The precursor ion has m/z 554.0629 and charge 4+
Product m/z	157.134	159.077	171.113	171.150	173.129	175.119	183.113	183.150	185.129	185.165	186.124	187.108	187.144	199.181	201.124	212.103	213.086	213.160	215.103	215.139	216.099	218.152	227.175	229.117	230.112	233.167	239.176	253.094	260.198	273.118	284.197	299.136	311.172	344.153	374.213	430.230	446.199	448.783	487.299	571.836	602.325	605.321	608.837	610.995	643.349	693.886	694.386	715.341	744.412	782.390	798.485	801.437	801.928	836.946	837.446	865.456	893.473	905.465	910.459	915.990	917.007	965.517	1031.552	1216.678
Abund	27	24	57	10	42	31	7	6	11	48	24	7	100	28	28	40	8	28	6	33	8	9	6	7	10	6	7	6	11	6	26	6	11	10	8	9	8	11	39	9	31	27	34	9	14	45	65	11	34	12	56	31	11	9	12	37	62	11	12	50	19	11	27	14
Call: VAIVTGANTGIGKETAKDLAQR [99%]
Calculated monoisotopic mass: 2212.2175 Da
Precursor error: +2.2 ppm
Order taken from the database: V1-A2, G10-I11, G12-K13, E14-K17, A20-Q21
Fragment matches:
  175.119 y1
  374.213 y3
  487.299 y4
  602.325 y5
  1031.552 y9
  1216.678 y11
  608.837 y11^2
  693.886 y13^2
  744.412 y14^2
  801.437 y15^2
  836.946 y16^2
  865.456 y17^2
  915.990 y18^2
  610.995 y18^3
  965.517 y19^2
  171.113 b2
  284.197 b3
  212.103 int TGA-18
  230.112 int TGA
  273.118 int NTG
  430.230 int KETA
  694.386 y13^2+i
  837.446 y16^2+i

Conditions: Sample: Mus musculus. The sample: strain: GAN-KP gastric cancer cells; material: extracellular vesicles from conditioned medium. The enzyme used for digestion was trypsin. Run on Q Exactive.